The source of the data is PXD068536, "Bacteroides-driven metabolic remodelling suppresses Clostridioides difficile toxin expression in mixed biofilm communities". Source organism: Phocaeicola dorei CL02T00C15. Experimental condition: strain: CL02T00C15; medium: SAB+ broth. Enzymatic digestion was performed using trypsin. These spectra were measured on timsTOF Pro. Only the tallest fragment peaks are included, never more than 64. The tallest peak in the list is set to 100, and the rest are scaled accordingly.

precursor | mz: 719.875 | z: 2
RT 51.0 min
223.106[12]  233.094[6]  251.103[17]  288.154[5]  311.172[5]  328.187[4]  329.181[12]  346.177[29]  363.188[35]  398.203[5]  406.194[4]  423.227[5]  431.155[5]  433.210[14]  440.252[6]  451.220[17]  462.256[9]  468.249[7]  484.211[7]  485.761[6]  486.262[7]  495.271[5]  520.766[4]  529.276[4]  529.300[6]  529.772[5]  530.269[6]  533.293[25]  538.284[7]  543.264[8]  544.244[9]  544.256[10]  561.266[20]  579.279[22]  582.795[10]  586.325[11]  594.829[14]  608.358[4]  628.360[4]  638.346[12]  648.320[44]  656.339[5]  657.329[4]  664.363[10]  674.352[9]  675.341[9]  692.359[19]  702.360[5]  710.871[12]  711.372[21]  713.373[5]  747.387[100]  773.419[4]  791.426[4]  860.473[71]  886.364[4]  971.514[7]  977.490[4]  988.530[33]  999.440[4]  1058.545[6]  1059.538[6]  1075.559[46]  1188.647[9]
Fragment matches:
747.387  y7
860.473  y8
1075.559  y10
648.320  y6
363.188  y3
988.530  y9
346.177  b3-H2O
533.293  y5
579.279  b5
561.266  b5-H2O
692.359  b6
451.220  b4
251.103  b2
433.210  b4-H2O
594.829  y11++
638.346  y12++
329.181  internal-LSQ
710.871  prec-H2O++
223.106  a2
664.363  a6
1188.647  y11
462.256  y4
674.352  b6-H2O
675.341  b6-NH3
538.284  y10++
971.514  y9-NH3
486.262  y9-NH3++
1059.538  b10-NH3
530.269  y10-NH3++ iso1
233.094  b2-H2O
1058.545  b10-H2O
485.761  y9-H2O++
423.227  a4
529.772  y10-NH3++
311.172  internal-LSQ-H2O
288.154  internal-SLS
773.419  b7-H2O
791.426  b7
529.276  y10-H2O++
977.490  b9
328.187  internal-IVD
Best hit: YSLSQIVDAVSEK (prob. 99%)
Modifications: none | Elemental formula: C63H103N15O23 | Theoretical neutral mass: 1437.7351 Da | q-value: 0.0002 | Protein: Phosphoglycerate kinase (pgk, A0A5C6LCX4) | Protein positions: 70-82 | Protein's organism: Phocaeicola dorei